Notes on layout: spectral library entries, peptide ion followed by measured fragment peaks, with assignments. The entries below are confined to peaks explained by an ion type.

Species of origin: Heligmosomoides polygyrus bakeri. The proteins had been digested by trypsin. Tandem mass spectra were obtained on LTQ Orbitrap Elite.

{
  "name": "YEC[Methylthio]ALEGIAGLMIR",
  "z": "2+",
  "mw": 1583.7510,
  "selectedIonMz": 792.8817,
  "mz_array": [104.052,136.075,185.127,187.071,193.047,221.042,243.134,265.118,288.202,293.113,300.155,350.083,419.245,442.111,463.168,513.147,589.350,660.387,773.469,830.492,959.534,1072.619,1143.659,1292.648],
  "intensity_array": [3.9,37.9,2.3,2.7,2.9,10.2,4.8,37.7,4.5,57.5,4.2,11.0,8.1,34.8,8.4,21.1,30.6,51.2,16.2,100.0,93.5,47.1,22.7,42.2],
  "label": ["M immonium","Y immonium","internal-AL","internal-EG","internal-C[Methylthio]A-28","internal-C[Methylthio]A","internal-LE","a2","y2","b2","internal-LEG","internal-EC[Methylthio]A","y3","b3","internal-EC[Methylthio]AL","b4","y5","y6","y7","y8","y9","y10","y11","y12"]
}
Confidence in the match: 99%

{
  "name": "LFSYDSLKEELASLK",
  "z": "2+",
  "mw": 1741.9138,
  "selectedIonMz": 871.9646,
  "mz_array": [120.080,130.085,147.112,233.165,235.109,261.162,330.182,348.196,366.129,418.267,531.347,559.328,616.842,626.283,660.392,695.301,698.373,713.314,732.880,741.889,771.426,789.437,806.419,815.424,826.403,862.961,917.532,1030.617,1083.535,1117.649,1212.584,1232.674,1325.662,1395.727,1482.766],
  "intensity_array": [14.7,7.0,22.4,58.1,3.5,41.5,10.7,26.8,8.2,11.7,9.2,5.1,8.2,6.9,6.9,3.8,25.2,3.7,12.0,100.0,5.4,18.1,5.7,56.3,3.8,37.7,24.3,9.4,4.0,20.4,7.2,21.9,4.4,13.7,32.4],
  "label": ["F immonium","y1-17","y1","a2","internal-FS","b2","b3-18","b3","internal-SYD","y4","y5","y10(2+)","y11(2+)","b5","y6","b6-18","y12(2+)","b6","y13-18(2+)","y13(2+)","y7-18","y7","y14-18(2+)","y14(2+)","b7","precursor-18(2+)","y8","y9","b9","y10","b10","y11","b11","y12","y13"]
}
Confidence in the match: 99%